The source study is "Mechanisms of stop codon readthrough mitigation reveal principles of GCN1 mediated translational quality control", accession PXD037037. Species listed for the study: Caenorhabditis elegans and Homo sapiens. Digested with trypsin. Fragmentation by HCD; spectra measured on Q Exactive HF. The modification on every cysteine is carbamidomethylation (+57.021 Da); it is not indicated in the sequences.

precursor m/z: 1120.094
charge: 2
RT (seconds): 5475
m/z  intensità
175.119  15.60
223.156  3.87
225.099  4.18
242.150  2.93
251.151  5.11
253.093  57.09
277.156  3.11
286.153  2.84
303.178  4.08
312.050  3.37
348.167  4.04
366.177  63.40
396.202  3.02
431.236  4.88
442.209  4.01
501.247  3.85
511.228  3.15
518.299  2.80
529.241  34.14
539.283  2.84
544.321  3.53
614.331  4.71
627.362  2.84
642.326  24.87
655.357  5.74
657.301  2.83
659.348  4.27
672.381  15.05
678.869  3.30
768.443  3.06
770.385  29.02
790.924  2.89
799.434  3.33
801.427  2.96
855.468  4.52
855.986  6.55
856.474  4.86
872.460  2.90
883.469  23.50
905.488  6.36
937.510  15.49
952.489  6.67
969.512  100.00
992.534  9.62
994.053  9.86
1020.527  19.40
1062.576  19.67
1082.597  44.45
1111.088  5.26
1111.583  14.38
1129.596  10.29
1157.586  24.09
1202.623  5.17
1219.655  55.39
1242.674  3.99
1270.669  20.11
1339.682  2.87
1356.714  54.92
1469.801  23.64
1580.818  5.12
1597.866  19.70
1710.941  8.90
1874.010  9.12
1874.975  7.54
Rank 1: DHIYLQLHHLPAEQLQQR (confidence 0.99)
Formula: C100H155N31O28
Theoretical neutral mass: 2238.1658 Da
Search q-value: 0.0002
Precursor neutral mass: 2238.173 Da
Fragment assignments: 175.119 -> y1, 303.178 -> y2, 431.236 -> y3, 544.321 -> y4, 672.381 -> y5, 801.427 -> y6, 872.460 -> y7, 969.512 -> y8, 1082.597 -> y9, 1219.655 -> y10, 1356.714 -> y11, 1469.801 -> y12, 1597.866 -> y13, 799.434 -> y13²⁺, 1710.941 -> y14, 1874.010 -> y15, 937.510 -> y15²⁺, 994.053 -> y16²⁺, 1062.576 -> y17²⁺, 253.093 -> b2, 366.177 -> b3, 529.241 -> b4, 642.326 -> b5, 770.385 -> b6, 883.469 -> b7, 1020.527 -> b8, 1157.586 -> b9, 1270.669 -> b10, 286.153 -> y2-NH3, 655.357 -> y5-NH3, 952.489 -> y8-NH3, 1202.623 -> y10-NH3, 1339.682 -> y11-NH3, 790.924 -> y13-NH3²⁺, 348.167 -> b3-H2O, 511.228 -> b4-H2O, 225.099 -> a2, 501.247 -> a4, 614.331 -> a5, 992.534 -> a8, 1129.596 -> a9, 1242.674 -> a10, 1111.088 -> parent-H2O²⁺, 1111.583 -> parent-NH3²⁺, 223.156 -> internal HI-CO, 242.150 -> internal LQ, 251.151 -> internal HI, 277.156 -> internal IY, 518.299 -> internal IYLQ, 539.283 -> internal PAEQL